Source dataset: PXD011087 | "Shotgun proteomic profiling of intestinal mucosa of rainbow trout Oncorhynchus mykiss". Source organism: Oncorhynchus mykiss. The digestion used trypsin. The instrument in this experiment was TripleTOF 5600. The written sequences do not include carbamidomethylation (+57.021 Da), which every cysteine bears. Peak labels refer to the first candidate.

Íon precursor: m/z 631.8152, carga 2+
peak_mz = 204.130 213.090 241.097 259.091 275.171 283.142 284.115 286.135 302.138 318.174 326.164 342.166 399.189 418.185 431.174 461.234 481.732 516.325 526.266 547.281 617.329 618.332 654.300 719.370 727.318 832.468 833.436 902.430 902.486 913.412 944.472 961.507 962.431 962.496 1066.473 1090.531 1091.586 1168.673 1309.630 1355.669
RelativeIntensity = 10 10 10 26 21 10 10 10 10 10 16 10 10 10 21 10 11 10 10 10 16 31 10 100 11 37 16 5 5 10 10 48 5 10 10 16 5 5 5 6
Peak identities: 259.091 int(EE), 302.138 b3, 318.174 y3, 431.174 b4, 547.281 y5, 618.332 y6, 719.370 y7, 832.468 y8, 944.472 y9-NH3, 961.507 y9, 1090.531 y10
Peptide: TAEEITAQTGNK, high, 99%
Modifications: none
Elemental formula: C51H87N15O22
Monoisotopic mass: 1261.6150 Da
Explained intensity: 52%
Bonds covered: 7 of 11
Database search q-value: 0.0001
Observed mass: 1261.616 Da
Order not fixed by the main ion series: T1-A2, Q8-T9, G10-K12